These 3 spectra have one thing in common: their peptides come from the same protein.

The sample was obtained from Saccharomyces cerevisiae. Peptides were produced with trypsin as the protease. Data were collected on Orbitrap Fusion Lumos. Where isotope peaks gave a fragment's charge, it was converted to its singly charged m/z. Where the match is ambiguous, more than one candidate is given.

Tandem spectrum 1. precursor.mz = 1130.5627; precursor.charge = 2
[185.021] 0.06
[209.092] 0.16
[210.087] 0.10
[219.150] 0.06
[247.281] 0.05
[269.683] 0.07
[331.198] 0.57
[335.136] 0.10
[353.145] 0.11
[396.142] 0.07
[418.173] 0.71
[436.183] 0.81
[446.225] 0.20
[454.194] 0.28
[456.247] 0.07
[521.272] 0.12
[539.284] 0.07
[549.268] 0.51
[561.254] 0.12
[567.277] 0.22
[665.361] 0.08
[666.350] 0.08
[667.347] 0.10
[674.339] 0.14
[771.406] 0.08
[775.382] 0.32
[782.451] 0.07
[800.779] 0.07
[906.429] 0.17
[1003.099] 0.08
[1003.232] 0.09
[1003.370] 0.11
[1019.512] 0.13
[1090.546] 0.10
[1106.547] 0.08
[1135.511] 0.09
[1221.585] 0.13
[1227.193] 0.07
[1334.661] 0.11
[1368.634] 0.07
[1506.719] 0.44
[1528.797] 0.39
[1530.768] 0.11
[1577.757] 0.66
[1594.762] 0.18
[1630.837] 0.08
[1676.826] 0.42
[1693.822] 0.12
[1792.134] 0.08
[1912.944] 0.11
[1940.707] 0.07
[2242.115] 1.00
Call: QPGSTIVAGDIMAIMTLDDPSK - 99%
Peaks accounted for: 209.092 b2-17; 331.198 y3; 353.145 b4-17; 446.225 y4; 454.194 b5-17; 456.247 PGSTI internal; 561.254 y5; 567.277 b6-17; 665.361 b7-18; 666.350 b7-17; 674.339 y6; 775.382 y7; 906.429 y8; 1019.512 y9; 1090.546 y10; 1221.585 y11; 1334.661 y12; 1506.719 y14; 1577.757 y15; 1676.826 y16

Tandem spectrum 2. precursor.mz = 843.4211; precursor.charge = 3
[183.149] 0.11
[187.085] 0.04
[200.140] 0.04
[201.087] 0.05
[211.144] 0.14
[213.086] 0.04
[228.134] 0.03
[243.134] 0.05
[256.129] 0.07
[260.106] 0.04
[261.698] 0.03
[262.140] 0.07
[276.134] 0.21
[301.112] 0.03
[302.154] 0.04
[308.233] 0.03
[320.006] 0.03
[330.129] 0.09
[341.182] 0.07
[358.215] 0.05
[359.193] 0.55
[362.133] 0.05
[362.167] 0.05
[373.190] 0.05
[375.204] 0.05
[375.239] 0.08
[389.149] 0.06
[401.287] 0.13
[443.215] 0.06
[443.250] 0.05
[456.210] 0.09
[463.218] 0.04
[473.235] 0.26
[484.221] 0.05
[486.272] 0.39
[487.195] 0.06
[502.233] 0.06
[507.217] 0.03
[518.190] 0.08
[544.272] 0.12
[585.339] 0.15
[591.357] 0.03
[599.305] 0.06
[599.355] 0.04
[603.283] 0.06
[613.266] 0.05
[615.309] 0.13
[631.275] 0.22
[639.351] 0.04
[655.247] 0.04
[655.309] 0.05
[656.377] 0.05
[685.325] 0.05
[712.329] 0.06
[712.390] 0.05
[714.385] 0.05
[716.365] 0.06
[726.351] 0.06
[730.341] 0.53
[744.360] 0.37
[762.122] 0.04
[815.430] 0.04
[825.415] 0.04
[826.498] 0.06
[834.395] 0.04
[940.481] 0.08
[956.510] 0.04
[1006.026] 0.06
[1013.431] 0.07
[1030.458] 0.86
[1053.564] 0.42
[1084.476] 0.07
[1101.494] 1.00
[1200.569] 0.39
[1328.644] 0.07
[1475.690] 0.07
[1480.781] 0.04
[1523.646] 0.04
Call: IGMAEEIVPLFQVAWNDAANPDK - 99%
Peaks accounted for: 183.149 PL-28 internal; 200.140 QV-28 internal; 201.087 AE internal; 211.144 PL internal; 213.086 PD internal; 228.134 QV internal; 243.134 EI internal; 260.106 GMA internal; 262.140 y2; 276.134 FQ internal; 301.112 NDA internal; 302.154 b3; 330.129 AEE internal; 341.182 y3-18; 358.215 PLF internal; 359.193 y3; 373.190 b4; 375.204 FQV internal; 389.149 GMAE internal; 443.215 AEEI internal; 456.210 y4-17; 473.235 y4; 484.221 b5-18; 486.272 PLFQ internal; 487.195 AWND internal; 502.233 b5; 507.217 y9-17(2+); 544.272 y5; 585.339 PLFQV internal; 603.283 a6; 613.266 b6-18; 615.309 y6; 631.275 b6; 656.377 PLFQVA internal; 712.329 y7-18; 716.365 a7; 726.351 b7-18; 730.341 y7; 744.360 b7; 825.415 b8-18; 940.481 b9; 1013.431 y9-17; 1030.458 y9; 1053.564 b10; 1084.476 y10-17; 1101.494 y10; 1200.569 y11; 1475.690 y13; 1480.781 b14-18

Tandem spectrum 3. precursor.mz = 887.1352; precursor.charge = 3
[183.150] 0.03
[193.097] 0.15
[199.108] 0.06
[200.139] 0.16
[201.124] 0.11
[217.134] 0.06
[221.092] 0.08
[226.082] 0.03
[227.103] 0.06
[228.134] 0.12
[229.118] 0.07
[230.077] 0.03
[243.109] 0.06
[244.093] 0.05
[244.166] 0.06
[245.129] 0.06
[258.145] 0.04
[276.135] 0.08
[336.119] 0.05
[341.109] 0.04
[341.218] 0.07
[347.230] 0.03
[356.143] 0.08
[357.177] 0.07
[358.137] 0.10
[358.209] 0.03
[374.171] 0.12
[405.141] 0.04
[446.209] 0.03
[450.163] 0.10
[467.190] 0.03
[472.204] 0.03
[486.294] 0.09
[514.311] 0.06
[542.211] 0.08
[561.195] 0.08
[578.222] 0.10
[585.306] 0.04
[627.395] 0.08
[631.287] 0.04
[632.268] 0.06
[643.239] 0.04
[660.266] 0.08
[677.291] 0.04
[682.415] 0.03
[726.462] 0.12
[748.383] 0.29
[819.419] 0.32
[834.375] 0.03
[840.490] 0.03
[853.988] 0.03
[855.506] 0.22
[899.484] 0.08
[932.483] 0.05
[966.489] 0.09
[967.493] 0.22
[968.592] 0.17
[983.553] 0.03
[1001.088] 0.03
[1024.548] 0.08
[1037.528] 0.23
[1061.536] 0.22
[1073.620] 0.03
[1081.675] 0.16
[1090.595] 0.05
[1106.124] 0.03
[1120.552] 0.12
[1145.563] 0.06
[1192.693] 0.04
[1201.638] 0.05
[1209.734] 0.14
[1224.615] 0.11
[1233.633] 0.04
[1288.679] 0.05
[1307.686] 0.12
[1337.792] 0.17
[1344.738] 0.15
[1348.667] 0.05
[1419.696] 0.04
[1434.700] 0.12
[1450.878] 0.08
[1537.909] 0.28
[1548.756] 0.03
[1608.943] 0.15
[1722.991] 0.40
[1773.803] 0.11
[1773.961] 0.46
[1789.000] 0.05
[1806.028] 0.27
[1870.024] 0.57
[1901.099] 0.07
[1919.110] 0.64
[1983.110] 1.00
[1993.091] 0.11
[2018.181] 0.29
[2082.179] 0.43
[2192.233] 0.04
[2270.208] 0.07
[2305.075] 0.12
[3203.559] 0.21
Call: GYDNQVIM(ox)NASLQQLIEVLRNPK - 99%
Peaks accounted for: 193.097 a2; 200.139 QV-28 internal; 201.124 SL internal; 221.092 b2; 228.134 QV internal; 229.118 EV internal; 230.077 DN internal; 243.109 NQ internal; 244.166 y2; 336.119 b3; 341.218 QVI internal; 358.137 DNQ internal; 358.209 y3; 446.209 IM(ox)NA internal; 450.163 b4; 514.311 y4; 561.195 b5-17; 578.222 b5; 627.395 y5; 660.266 b6-17; 677.291 b6; 726.462 y6; 855.506 y7; 968.592 y8; 983.553 y17-17(2+); 1081.675 y9; 1209.734 y10; 1337.792 y11; 1450.878 y12; 1537.909 y13; 1608.943 y14; 1722.991 y15; 1806.028 y16-64; 1870.024 y16; 1919.110 y17-64; 1983.110 y17; 2018.181 y18-64; 2082.179 y18; 2192.233 y19-18

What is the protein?
Acetyl-CoA carboxylase (ACC1, Q00955).